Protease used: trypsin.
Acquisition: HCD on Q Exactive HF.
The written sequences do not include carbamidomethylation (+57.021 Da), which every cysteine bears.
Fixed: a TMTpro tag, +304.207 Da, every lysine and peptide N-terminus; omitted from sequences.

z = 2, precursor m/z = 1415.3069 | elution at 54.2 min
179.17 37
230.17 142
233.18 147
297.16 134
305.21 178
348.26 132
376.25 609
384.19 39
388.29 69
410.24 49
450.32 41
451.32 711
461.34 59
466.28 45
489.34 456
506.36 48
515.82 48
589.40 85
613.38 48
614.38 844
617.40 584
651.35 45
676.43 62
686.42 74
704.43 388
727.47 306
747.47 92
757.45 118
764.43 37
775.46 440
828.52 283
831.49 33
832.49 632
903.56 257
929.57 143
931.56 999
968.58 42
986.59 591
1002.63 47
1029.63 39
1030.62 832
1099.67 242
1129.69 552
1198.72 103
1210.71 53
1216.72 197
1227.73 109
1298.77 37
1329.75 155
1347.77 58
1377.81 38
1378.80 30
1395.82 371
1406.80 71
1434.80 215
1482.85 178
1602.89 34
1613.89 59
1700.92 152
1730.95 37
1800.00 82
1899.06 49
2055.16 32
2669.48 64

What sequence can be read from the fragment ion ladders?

The precursor, m/z 1415.3069 with charge state 2+, has neutral mass 2828.599 Da.

y ladder (C-terminus first), start = water + proton (19.018):
y1 451.32: +432.30 = K(+304.21)
y2 614.38: +163.06 = Y
y3 727.47: +113.09 = L/I
y4 828.52: +101.05 = T
y5 929.57: +101.05 = T
y6 986.59: +57.02 = G
y7 1099.67: +113.08 = L/I
y8 1227.73: +128.06 = Q
y9 1298.77: +71.04 = A
y10 1395.82: +97.05 = P
y11 1482.85: +87.03 = S
y12 1613.89: +131.04 = M
y13 1700.92: +87.03 = S
y14 1800.00: +99.08 = V
y15 1899.06: +99.06 = V
y? 2055.16: +156.10 = a mass that would fit R, or G + V
Gap from the last y ion to MH+: 774.45 = a gap, not read here

The b series goes from the N-terminus, and its starting value is a proton (1.007):
b1 376.25: +375.24 = A with the terminal +304.21
b2 489.34: +113.09 = L/I
b3 617.40: +128.06 = Q
b4 704.43: +87.03 = S
b5 775.46: +71.03 = A
b6 832.49: +57.03 = G
b7 931.56: +99.07 = V
b8 1030.62: +99.06 = V
b9 1129.69: +99.07 = V
b10 1216.72: +87.03 = S
b11 1347.77: +131.05 = M
b12 1434.80: +87.03 = S
b14 1602.89: +168.09 = a mass that would fit A + P
b15 1730.95: +128.06 = Q

So the match is ALQSAGVVVSMSPAQLGTTIYK, and its mass works out to 2828.597 Da. These steps cannot tell L from I.

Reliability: near certain
Fragment assignments:
internal-PAQ: 297.16
whole tag: 305.21
a1: 348.26
b1: 376.25
internal-SPAQ: 384.19
internal-PAQL: 410.24
y1: 451.32
a2: 461.34
b2: 489.34
a3: 589.40
y2: 614.38
b3: 617.40
a4: 676.43
b4-H2O: 686.42
b4: 704.43
y3: 727.47
a5: 747.47
b5-H2O: 757.45
b5: 775.46
y4: 828.52
b6: 832.49
a7: 903.56
y5: 929.57
b7: 931.56
y6-H2O: 968.58
y6: 986.59
a8: 1002.63
b8: 1030.62
y7: 1099.67
b9: 1129.69
b10-H2O: 1198.72
y8-NH3: 1210.71
b10: 1216.72
y8: 1227.73
y9: 1298.77
b11-H2O: 1329.75
b11: 1347.77
y10-H2O: 1377.81
y10-NH3: 1378.80
y10: 1395.82
prec-NH3^2+: 1406.80
b12: 1434.80
y11: 1482.85
b14: 1602.89
y12: 1613.89
y13: 1700.92
b15: 1730.95
y14: 1800.00
y15: 1899.06
y17: 2055.16